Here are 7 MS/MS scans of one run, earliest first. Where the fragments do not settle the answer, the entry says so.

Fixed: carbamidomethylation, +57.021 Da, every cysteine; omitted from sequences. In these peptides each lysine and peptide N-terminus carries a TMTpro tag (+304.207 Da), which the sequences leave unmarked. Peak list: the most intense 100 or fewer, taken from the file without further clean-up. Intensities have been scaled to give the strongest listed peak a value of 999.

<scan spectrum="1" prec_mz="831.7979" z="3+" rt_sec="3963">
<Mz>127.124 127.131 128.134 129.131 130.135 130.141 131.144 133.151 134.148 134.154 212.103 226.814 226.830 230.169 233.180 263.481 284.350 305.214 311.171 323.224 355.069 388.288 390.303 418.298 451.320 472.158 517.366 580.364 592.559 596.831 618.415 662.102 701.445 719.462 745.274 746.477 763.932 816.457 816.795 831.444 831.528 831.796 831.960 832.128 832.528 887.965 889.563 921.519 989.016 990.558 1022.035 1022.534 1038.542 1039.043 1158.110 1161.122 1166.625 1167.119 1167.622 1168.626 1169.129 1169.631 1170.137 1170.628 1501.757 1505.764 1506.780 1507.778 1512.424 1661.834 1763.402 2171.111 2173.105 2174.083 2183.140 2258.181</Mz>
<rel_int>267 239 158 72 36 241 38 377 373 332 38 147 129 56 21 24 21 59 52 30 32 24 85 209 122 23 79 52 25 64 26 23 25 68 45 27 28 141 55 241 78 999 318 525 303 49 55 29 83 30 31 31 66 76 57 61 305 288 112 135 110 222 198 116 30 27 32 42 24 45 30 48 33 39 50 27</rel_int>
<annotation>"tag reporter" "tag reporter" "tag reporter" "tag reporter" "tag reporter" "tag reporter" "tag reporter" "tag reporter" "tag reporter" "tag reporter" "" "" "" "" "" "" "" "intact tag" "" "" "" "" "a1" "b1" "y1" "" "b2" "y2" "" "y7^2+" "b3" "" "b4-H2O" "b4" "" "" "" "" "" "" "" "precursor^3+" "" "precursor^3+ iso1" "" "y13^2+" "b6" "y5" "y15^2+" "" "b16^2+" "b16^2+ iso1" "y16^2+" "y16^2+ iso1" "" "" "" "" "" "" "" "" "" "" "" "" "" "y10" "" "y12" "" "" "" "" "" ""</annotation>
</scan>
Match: IVTTLGPAT(+27.99)DRDNNLEK, fairly confident, 85%; or anything else, doubtful, 15%
PTMs: formylation on T9 | Explained intensity: 56% | Measured neutral mass: 2492.372 Da

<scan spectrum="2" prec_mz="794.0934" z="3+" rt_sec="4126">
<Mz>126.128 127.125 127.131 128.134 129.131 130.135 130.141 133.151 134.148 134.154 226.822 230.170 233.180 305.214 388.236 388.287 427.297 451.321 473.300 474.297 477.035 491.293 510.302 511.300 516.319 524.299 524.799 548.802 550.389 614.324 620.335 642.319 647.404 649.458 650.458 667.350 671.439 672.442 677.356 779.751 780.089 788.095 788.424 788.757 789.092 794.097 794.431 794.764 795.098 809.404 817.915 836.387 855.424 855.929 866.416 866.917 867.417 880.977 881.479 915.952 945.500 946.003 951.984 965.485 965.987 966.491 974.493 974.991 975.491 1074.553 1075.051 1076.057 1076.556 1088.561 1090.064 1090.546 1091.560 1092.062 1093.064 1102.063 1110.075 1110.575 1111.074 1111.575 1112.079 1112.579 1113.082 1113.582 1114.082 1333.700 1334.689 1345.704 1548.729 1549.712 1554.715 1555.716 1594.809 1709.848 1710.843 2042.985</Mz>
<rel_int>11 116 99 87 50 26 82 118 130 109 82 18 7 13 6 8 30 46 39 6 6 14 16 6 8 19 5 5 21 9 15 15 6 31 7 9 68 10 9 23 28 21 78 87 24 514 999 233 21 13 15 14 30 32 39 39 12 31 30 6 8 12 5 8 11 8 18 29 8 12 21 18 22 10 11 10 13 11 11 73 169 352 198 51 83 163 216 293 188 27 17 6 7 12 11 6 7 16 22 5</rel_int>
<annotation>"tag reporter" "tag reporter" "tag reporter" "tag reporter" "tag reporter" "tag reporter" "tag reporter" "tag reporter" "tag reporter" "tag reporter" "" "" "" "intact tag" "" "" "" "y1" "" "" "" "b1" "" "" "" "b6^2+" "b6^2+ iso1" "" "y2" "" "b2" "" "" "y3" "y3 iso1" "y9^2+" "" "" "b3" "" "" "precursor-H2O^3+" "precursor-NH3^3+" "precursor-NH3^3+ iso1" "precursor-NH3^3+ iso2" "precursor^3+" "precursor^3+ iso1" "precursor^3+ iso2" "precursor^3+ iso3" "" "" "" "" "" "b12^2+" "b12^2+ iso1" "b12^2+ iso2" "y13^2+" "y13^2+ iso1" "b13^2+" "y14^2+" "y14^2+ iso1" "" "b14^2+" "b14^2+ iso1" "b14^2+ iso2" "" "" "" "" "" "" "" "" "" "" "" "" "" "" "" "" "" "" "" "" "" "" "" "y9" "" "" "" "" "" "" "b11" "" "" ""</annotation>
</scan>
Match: WEGITRPYSAEDVVK plus a sodium ion in place of a proton (+21.982 Da), site not determined, fairly confident, 90%
Measured neutral mass: 2379.258 Da

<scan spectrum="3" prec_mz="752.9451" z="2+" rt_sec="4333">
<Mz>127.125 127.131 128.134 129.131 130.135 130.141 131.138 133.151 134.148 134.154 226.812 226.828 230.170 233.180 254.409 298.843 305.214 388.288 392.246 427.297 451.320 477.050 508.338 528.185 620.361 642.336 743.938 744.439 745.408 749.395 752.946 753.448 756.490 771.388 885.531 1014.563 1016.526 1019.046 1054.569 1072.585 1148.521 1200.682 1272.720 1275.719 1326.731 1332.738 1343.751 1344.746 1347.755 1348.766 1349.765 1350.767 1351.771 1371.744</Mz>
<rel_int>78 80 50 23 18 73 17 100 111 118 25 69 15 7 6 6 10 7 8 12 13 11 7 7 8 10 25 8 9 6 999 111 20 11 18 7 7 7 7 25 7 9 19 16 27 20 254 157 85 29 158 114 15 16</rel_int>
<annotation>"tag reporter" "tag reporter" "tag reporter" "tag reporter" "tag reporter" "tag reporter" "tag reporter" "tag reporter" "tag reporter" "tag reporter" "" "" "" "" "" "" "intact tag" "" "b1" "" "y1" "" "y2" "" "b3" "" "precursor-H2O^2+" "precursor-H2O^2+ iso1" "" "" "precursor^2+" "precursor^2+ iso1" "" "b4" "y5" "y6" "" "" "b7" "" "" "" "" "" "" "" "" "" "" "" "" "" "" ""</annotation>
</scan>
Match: SVEEILGK with a sodium ion in place of a proton (+21.982 Da); the site is not settled, tentative, 40%; or anything else, tentative, 60%
Measured neutral mass: 1503.876 Da

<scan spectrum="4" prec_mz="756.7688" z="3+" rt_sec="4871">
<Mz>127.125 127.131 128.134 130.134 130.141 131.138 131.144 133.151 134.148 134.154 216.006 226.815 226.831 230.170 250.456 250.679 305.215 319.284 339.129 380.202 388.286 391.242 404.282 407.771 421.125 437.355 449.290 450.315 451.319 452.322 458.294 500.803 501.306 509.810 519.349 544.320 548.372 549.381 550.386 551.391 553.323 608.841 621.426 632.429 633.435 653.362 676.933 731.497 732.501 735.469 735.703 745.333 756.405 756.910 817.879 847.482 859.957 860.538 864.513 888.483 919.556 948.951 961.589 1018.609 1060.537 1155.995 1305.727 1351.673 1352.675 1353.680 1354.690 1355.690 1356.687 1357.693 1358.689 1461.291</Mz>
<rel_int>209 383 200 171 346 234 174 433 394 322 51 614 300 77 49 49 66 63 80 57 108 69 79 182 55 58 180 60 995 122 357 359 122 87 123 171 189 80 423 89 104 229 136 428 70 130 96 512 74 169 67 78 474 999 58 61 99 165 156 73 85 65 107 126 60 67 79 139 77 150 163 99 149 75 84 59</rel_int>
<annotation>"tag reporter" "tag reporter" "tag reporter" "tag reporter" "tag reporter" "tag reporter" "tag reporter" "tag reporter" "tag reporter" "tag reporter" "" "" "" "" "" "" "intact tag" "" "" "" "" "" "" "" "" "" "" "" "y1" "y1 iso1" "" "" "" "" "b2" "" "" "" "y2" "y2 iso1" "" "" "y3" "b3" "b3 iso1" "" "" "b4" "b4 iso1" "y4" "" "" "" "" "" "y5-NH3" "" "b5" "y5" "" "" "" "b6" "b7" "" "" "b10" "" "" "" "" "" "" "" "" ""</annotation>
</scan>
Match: TLLVT(+27.99)TGSEAVENAVK, fairly confident, 85%; or anything else, doubtful, 15%
PTMs: formylation on T5 | Explained intensity: 49% | Measured neutral mass: 2267.285 Da

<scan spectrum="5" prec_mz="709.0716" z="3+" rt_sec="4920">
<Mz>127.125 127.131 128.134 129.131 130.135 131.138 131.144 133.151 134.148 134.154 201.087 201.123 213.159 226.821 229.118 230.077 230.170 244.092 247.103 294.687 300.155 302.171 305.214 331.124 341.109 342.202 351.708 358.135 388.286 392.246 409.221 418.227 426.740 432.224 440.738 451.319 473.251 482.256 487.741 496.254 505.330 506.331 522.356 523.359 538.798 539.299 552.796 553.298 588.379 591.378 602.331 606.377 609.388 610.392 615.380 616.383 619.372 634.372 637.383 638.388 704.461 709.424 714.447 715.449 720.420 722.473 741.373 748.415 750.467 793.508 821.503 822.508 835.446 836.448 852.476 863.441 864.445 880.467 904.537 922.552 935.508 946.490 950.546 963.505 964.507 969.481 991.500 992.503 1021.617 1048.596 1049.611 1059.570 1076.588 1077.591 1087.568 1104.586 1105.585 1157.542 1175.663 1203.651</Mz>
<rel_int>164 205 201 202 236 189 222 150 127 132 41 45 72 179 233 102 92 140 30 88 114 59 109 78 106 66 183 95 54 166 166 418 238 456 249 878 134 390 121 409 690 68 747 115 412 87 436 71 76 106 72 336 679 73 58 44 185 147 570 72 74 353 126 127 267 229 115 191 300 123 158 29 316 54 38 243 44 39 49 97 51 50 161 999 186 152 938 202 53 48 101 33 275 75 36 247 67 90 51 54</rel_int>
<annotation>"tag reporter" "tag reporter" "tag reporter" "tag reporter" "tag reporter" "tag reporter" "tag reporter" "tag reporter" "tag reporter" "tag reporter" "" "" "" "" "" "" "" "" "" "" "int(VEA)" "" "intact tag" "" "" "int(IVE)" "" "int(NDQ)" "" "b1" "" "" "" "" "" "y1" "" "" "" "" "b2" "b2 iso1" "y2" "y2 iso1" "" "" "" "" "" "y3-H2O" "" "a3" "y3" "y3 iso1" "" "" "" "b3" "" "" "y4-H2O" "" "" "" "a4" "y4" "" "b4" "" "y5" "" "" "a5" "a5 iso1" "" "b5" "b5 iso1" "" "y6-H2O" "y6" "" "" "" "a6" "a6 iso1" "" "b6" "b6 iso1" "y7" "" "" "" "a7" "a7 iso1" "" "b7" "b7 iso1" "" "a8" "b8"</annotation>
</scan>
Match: SLT(+27.99)NDQIVEALSAK, leaning, 80%; or anything else, doubtful, 20%
Measured neutral mass: 2124.193 Da

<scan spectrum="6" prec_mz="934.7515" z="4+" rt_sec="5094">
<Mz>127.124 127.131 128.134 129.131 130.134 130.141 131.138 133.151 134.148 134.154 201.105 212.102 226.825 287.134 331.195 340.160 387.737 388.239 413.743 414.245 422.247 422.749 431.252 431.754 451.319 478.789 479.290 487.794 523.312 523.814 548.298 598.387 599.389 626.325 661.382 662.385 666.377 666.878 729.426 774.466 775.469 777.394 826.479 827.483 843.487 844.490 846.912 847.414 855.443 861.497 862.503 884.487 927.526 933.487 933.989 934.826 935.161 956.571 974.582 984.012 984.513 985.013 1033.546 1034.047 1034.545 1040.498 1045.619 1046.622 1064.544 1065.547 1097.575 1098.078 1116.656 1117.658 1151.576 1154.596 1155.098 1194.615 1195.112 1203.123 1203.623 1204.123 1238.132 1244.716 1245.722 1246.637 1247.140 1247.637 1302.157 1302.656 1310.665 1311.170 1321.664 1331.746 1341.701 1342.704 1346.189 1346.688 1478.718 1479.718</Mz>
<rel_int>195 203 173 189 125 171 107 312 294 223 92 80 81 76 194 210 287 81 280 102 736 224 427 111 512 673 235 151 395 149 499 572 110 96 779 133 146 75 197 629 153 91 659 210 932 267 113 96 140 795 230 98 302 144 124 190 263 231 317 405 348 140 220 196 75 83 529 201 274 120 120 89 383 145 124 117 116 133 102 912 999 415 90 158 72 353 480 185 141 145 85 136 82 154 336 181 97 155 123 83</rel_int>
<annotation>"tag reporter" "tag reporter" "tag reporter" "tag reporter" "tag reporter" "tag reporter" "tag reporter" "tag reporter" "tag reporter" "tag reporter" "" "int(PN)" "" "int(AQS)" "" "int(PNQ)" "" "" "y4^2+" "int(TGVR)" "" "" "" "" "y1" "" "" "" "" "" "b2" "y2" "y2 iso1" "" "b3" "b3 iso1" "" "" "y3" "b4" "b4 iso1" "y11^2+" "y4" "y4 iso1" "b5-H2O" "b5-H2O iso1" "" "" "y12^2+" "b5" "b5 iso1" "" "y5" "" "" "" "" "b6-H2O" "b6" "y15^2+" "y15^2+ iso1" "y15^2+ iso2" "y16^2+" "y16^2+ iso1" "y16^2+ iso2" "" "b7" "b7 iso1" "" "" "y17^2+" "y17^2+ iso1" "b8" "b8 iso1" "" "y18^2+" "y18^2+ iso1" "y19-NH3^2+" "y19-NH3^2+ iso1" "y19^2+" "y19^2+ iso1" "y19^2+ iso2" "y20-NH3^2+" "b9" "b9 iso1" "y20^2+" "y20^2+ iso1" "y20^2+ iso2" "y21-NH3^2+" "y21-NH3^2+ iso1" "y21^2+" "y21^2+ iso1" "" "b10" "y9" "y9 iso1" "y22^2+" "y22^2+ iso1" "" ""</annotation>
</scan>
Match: NELLSLAAQSPNQVTGVRPN(+0.98)GLEDTPMFK, confident, 98%
PTMs: deamidation on N20 | Explained intensity: 76% | Measured neutral mass: 3734.977 Da

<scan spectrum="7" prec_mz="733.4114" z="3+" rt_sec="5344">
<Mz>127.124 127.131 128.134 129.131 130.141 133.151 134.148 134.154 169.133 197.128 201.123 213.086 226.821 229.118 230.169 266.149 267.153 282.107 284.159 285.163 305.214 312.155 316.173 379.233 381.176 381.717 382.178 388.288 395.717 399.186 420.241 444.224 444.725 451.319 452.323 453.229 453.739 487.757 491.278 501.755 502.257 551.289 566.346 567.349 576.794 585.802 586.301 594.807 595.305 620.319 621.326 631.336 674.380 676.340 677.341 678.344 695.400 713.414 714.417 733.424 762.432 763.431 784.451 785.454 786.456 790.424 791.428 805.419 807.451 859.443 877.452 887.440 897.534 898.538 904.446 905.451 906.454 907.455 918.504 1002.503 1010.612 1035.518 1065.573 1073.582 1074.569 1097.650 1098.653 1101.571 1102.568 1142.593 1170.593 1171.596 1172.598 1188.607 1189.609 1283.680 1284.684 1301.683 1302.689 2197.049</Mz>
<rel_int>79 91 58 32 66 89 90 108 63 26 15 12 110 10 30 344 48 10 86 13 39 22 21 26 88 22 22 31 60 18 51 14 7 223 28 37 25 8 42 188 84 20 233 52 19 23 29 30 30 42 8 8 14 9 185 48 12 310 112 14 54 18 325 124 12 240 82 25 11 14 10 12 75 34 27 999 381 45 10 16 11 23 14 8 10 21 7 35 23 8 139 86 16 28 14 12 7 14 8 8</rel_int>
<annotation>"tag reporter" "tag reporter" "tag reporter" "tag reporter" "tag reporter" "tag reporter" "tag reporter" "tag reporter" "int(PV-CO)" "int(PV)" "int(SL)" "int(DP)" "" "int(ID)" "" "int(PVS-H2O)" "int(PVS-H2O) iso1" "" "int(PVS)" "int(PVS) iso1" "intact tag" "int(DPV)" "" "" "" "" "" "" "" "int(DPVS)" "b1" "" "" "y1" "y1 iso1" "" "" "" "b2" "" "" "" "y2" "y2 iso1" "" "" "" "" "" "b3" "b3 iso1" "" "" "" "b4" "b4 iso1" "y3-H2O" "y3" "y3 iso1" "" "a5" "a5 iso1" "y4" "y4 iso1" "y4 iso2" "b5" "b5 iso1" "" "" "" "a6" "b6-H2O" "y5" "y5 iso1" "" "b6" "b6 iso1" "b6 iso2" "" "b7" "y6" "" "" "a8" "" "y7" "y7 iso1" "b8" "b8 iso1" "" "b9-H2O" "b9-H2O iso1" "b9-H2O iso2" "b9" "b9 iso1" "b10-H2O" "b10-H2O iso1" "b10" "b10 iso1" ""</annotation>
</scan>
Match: DAT(+27.99)GIDPVSLIAFDK, fairly confident, 90%
PTMs: formylation on T3 | Explained intensity: 83% | Measured neutral mass: 2197.212 Da

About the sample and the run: The peptides come from proteins digested with trypsin. The data come from Orbitrap Fusion Lumos.